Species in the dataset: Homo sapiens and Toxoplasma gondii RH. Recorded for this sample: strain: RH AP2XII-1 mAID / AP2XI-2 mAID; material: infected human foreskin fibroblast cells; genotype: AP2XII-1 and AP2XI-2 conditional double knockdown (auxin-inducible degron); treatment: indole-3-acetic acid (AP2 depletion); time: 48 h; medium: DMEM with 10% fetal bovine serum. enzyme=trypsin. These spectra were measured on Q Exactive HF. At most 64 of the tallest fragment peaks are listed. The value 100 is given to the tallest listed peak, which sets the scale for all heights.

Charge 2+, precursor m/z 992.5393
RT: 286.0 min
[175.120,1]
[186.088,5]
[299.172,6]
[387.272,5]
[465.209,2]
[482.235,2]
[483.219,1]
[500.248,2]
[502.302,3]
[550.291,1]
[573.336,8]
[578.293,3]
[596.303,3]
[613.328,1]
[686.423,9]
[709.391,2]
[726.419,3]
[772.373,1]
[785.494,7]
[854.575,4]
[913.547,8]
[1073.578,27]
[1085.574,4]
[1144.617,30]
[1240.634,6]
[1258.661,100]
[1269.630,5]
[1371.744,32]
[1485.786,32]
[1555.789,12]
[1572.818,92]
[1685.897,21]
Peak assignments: 175.120 [y1], 387.272 [y3], 502.302 [y4], 573.336 [y5], 686.423 [y6], 785.494 [y7], 913.547 [y8], 1073.578 [y9], 1144.617 [y10], 1258.661 [y11], 1371.744 [y12], 1485.786 [y13], 1572.818 [y14], 1685.897 [y15], 186.088 [b2], 299.172 [b3], 613.328 [b6], 726.419 [b7], 1555.789 [y14-NH3], 596.303 [b6-NH3], 709.391 [b7-NH3]
Peptide call: GQIISNINAC[Carbamidomethyl]QVIADIVR, high
Modifications: carbamidomethylation on C10 | Calculated monoisotopic mass: 1983.0571 Da | Cleavages seen: 15 of 17 | Order not shown by the fragments: G1-Q2, I16-V17